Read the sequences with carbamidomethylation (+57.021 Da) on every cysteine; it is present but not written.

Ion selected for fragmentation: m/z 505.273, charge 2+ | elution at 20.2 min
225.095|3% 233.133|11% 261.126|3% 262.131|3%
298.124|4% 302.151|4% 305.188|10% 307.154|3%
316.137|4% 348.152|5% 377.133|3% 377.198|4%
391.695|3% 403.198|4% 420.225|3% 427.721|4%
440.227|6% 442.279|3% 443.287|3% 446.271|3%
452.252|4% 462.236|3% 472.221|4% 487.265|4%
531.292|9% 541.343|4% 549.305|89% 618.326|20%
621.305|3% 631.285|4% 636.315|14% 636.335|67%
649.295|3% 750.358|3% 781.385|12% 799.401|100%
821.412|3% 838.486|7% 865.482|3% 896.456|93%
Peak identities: [(261.126, "PY internal"), (302.151, "PFG internal"), (391.695, "y7-NH3++"), (403.198, "PFGT internal"), (452.252, "y4"), (531.292, "y5-H2O"), (549.305, "y5"), (618.326, "y6-H2O"), (636.335, "y6"), (781.385, "y7-H2O"), (799.401, "y7"), (896.456, "y8")]
Top candidate: LPYSPFGTK - almost certain, 99%
Monoisotopic mass: 1008.5280 Da
Precursor neutral mass: 1008.531 Da

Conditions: Proteins were proteolysed with trypsin. The mass spectrometer used for acquisition was timsTOF Pro.